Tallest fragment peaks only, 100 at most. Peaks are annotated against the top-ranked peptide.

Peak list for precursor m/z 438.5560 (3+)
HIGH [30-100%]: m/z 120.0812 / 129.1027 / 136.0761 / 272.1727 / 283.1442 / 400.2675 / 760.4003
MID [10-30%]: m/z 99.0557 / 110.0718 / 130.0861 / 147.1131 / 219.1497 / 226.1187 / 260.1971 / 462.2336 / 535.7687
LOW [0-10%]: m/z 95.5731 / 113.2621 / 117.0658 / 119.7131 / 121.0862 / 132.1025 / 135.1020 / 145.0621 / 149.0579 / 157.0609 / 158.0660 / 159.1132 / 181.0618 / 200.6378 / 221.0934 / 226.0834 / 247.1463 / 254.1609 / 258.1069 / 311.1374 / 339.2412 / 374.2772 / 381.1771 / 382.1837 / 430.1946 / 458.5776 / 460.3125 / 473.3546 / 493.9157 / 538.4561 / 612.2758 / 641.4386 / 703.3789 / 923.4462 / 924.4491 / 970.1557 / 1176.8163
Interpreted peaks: 117.0658 (a2), 120.0812 (F immonium), 121.0862 (F immonium isotope), 129.1027 (y1-H2O), 130.0861 (y1-NH3), 136.0761 (Y immonium), 145.0621 (b2), 147.1131 (y1), 200.6378 (y3^2), 219.1497 (VF-CO internal), 221.0934 (YG internal), 226.1187 (b3-H2O), 247.1463 (VF internal), 254.1609 (PR internal), 283.1442 (FY-CO internal), 311.1374 (FY internal), 400.2675 (y3), 462.2336 (y8^2), 535.7687 (y9^2), 703.3789 (y6), 760.4003 (y7)
Putative peptide: GSVFYGSTDPRK
Posterior probability: 99%
Mods: none; Share of listed intensity explained: 71%; Backbone bonds with an ion: 7 of 11; Stretches of unproven order: G1-S2, S7-D9, P10-R11

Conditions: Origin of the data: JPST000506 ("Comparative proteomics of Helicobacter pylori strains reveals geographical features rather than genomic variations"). Recorded for this sample: organism: Helicobacter pylori. Protease for the digest: trypsin.